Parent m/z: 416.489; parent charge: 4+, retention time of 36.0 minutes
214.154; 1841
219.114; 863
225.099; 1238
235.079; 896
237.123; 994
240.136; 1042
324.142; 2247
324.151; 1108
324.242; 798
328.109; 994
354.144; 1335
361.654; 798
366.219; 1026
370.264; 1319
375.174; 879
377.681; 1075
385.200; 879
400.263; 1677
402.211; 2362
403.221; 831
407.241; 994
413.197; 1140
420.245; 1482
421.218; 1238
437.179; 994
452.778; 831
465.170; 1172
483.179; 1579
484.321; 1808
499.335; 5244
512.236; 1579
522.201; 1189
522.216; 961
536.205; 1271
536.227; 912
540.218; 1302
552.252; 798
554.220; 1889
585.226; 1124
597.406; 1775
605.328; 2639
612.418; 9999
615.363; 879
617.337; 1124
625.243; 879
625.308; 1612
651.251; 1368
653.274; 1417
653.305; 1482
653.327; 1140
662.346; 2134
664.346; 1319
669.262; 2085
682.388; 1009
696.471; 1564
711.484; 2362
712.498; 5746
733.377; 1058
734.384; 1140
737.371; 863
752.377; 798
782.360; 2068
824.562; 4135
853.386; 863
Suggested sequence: VAETDHWLVLVRPK
Conf.: 90%
Formula: C77H123N21O20
Calculated monoisotopic mass: 1661.9253 Da
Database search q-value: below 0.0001
Observed mass: 1661.927 Da
Stretches of unproven order: V1-E3, T4-H6, R12-K14
Matched peaks:
m/z 400.263: y3
m/z 499.335: y4
m/z 612.418: y5
m/z 711.484: y6
m/z 824.562: y7
m/z 682.388: y11(2+)
m/z 653.274: b6
m/z 483.179: ETDH internal
m/z 540.218: TDHW internal
m/z 552.252: DHWL internal

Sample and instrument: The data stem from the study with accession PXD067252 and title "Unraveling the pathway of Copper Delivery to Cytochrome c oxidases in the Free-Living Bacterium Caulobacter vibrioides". The material is from Caulobacter vibrioides NA1000. The sample: strain: NA1000; material: whole cells. For digestion, trypsin was used. The peptides were measured on timsTOF Pro.